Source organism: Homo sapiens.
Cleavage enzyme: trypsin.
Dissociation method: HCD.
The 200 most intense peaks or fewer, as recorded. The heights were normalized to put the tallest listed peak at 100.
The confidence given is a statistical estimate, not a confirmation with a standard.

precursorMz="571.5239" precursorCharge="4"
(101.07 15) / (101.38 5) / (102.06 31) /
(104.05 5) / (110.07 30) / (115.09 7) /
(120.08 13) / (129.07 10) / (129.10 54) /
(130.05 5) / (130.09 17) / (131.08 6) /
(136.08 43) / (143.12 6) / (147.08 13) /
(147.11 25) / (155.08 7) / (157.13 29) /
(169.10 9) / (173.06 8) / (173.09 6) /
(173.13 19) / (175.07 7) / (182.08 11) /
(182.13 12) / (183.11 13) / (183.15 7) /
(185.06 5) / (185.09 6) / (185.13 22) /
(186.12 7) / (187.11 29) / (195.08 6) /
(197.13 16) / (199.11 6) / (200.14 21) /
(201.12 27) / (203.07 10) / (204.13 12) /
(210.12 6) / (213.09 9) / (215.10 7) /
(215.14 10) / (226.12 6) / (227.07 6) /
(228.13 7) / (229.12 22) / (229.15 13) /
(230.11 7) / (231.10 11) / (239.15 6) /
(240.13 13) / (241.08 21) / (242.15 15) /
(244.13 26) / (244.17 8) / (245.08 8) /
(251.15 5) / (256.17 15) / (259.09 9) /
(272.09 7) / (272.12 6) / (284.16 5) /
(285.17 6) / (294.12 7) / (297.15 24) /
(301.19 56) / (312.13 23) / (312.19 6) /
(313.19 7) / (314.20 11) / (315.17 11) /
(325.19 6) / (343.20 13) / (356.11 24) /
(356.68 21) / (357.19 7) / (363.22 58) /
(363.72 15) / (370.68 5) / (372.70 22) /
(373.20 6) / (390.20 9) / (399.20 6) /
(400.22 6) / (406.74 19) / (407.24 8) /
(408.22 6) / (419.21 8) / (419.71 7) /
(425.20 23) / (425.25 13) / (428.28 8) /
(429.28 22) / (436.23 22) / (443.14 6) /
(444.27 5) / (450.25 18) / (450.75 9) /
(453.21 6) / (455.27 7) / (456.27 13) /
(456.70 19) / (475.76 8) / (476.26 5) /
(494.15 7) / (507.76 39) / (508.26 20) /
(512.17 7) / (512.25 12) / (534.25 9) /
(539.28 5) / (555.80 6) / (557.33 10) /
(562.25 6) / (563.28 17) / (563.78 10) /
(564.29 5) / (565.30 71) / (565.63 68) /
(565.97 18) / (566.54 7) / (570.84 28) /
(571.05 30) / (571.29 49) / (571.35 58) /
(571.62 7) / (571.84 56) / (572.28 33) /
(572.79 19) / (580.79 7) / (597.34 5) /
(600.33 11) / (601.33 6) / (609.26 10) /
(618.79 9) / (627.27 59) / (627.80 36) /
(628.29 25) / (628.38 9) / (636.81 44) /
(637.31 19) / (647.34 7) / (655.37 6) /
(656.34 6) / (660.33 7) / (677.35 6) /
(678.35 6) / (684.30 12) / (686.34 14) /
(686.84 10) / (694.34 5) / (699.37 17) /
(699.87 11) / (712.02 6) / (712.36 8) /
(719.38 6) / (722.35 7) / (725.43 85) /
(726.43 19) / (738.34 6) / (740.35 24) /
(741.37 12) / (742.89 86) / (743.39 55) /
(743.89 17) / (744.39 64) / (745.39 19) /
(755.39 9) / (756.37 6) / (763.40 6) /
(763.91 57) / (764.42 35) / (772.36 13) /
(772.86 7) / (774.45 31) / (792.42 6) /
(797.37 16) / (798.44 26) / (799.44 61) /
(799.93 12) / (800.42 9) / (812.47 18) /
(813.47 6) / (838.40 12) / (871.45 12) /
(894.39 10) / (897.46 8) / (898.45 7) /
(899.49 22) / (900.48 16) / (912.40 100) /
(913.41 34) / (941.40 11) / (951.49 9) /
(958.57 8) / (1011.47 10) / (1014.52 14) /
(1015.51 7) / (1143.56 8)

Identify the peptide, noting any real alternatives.
SSHLSDLGDVEEDSSPAQKPGK
P(correct): 99%

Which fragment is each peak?
mz,ion
147.11,y1
204.13,y2
301.19,y3
429.28,y4
557.33,y5
628.38,y6
725.43,y7
363.22,y7^2
812.47,y8
406.74,y8^2
899.49,y9
450.25,y9^2
1014.52,y10
507.76,y10^2
1143.56,y11
636.81,y12^2
686.34,y13^2
772.36,y15^2
175.07,b2
312.13,b3
512.25,b5
627.27,b6
740.35,b7
370.68,b7^2
797.37,b8
399.20,b8^2
912.40,b9
456.70,b9^2
1011.47,b10
129.10,y1-H2O
130.09,y1-NH3
186.12,y2-H2O
187.11,y2-NH3
284.16,y3-NH3
563.28,y11-H2O^2
627.80,y12-H2O^2
628.29,y12-NH3^2
677.35,y13-H2O^2
294.12,b3-H2O
609.26,b6-H2O
722.35,b7-H2O
894.39,b9-H2O
147.08,a2
712.36,a7
155.08,internal-PG
169.10,internal-PA
173.06,internal-GD
173.13,internal-LS-CO
183.11,internal-LS-H2O
185.06,internal-SD-H2O
185.09,internal-SP
201.12,internal-LS
203.07,internal-SD
215.10,internal-DV
227.07,internal-ED-H2O
229.12,internal-DL
231.10,internal-EE-CO
241.08,internal-EE-H2O
245.08,internal-ED
251.15,internal-HL
259.09,internal-EE
272.12,internal-GDV
297.15,internal-PAQ
453.21,internal-HLSD
101.07,Q immonium
102.06,E immonium
110.07,H immonium
363.72,y7^2 isotope
407.24,y8^2 isotope
450.75,y9^2 isotope
508.26,y10^2 isotope
563.78,y11-H2O^2 isotope
637.31,y12^2 isotope
686.84,y13^2 isotope
726.43,y7 isotope
772.86,y15^2 isotope
813.47,y8 isotope
900.48,y9 isotope
913.41,b9 isotope

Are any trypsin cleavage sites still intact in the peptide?
No.

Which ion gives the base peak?
The ion at m/z 912.40 is b9, corresponding to the first 9 residues (SSHLSDLGD), charge 1+.

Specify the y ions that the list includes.
y1, y2, y3, y4, y5, y6, y7, y8, y9, y10, y11, y12, y13 and y15.

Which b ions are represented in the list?
b2, b3, b5, b6, b7, b8, b9 and b10.